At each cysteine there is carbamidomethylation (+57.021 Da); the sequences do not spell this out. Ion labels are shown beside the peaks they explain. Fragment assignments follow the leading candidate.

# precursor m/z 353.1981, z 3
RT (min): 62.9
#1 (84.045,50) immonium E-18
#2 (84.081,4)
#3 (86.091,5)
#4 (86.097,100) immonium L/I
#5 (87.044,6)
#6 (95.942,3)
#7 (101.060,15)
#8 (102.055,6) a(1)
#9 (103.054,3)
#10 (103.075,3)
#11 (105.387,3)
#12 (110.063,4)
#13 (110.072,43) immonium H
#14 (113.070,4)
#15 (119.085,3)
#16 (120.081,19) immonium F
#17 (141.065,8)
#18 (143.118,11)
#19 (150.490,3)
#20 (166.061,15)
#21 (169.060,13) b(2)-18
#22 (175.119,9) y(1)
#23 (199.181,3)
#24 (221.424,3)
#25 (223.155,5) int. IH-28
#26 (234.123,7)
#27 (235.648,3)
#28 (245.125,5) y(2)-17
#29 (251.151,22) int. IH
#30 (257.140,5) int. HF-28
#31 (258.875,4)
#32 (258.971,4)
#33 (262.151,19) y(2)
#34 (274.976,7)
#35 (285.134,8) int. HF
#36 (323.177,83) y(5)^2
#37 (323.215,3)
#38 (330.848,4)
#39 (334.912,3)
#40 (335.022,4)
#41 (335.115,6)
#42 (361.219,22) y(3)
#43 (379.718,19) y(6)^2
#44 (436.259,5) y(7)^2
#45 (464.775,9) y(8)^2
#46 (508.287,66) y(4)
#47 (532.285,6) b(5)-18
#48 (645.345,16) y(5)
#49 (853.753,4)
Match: EGLIHFVSR
Confidence in the match: very high, 99%
Calculated mass: 1056.5716 Da
Precursor mass error: +0.8 ppm
Backbone bonds with an ion: 8 of 8
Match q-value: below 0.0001
Taxon: Bacillus atrophaeus

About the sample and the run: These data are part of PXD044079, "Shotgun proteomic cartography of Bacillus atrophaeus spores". Taxon: Bacillus atrophaeus ATCC 9372. Experimental condition: strain: ATCC 9372; material: spores; extract: SDS-PAGE single band, trypsin digest. The proteins were cleaved with trypsin. These spectra were measured on Q Exactive HF.